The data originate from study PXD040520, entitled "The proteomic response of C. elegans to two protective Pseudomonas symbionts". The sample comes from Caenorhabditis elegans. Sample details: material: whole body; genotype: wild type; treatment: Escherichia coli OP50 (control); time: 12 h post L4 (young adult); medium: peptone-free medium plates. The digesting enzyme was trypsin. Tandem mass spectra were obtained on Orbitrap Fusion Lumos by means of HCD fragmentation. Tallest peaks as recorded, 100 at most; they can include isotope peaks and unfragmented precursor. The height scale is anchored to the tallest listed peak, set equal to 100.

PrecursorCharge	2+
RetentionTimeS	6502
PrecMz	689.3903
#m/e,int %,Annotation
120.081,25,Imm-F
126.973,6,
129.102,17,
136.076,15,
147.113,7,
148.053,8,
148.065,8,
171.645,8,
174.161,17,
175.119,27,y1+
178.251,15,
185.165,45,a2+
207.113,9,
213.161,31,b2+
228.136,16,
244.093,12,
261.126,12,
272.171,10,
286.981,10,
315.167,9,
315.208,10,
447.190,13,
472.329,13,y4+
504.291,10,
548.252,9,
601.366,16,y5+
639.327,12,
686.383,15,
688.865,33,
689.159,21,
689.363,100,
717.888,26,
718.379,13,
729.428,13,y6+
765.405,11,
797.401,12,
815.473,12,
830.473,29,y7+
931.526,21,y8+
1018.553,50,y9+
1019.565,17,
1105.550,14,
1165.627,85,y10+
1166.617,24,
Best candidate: LVFSTTQEALIR, 0.99
PTMs: none; Chemical formula: C62H104N16O19; Calculated mass: 1376.7664 Da; Error: -0.2 ppm; Explained intensity: 40%; Bonds covered: 8 of 11; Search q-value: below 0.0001; Source protein: Acyl-coenzyme A thioesterase 8 (C37H5.13, Q95Q68)